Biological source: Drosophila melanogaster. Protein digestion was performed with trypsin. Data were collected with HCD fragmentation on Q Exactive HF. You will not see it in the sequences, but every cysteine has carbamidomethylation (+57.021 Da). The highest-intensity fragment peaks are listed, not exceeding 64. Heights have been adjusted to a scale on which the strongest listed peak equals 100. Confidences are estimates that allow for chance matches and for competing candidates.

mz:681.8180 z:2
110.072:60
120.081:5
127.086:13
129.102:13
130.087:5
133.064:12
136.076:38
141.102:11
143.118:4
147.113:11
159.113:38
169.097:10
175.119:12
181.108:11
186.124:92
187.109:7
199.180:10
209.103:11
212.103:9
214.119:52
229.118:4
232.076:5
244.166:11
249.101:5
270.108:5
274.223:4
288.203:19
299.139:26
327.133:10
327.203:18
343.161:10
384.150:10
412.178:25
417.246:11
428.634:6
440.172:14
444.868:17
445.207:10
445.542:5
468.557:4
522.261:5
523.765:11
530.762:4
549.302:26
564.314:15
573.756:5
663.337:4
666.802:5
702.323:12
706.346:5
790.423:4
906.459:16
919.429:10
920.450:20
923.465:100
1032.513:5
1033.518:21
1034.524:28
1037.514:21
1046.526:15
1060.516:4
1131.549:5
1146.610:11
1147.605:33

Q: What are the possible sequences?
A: ACAHPFFDELR
Match probability: 98%
Other candidates: -

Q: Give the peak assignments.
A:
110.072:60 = immonium H
120.081:5 = immonium F
127.086:13 = ?
129.102:13 = ?
130.087:5 = ?
133.064:12 = ?
136.076:38 = ?
141.102:11 = ?
143.118:4 = ?
147.113:11 = ?
159.113:38 = ?
169.097:10 = ?
175.119:12 = y1
181.108:11 = ?
186.124:92 = ?
187.109:7 = ?
199.180:10 = ?
209.103:11 = ?
212.103:9 = ?
214.119:52 = ?
229.118:4 = ?
232.076:5 = b2
244.166:11 = ?
249.101:5 = ?
270.108:5 = ?
274.223:4 = ?
288.203:19 = y2
299.139:26 = ?
327.133:10 = ?
327.203:18 = ?
343.161:10 = ?
384.150:10 = ?
412.178:25 = a4
417.246:11 = y3
428.634:6 = ?
440.172:14 = b4
444.868:17 = ?
445.207:10 = ?
445.542:5 = ?
468.557:4 = ?
522.261:5 = y8-NH3++
523.765:11 = ?
530.762:4 = y8++
549.302:26 = ?
564.314:15 = ?
573.756:5 = ?
663.337:4 = ?
666.802:5 = ?
702.323:12 = ?
706.346:5 = ?
790.423:4 = ?
906.459:16 = ?
919.429:10 = ?
920.450:20 = ?
923.465:100 = y7
1032.513:5 = ?
1033.518:21 = ?
1034.524:28 = ?
1037.514:21 = ?
1046.526:15 = ?
1060.516:4 = y8
1131.549:5 = y9
1146.610:11 = ?
1147.605:33 = ?

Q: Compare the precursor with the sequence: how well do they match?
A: Since the calculated m/z is 681.8166, the error works out to +2.0 ppm.

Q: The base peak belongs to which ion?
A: Ion y7 is the peak at m/z 923.465: the last 7 residues (PFFDELR), charge 1+.

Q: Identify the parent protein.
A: Protein kinase shaggy (sgg, P18431), residues 332 to 342; number of other genes with the same peptide: 2.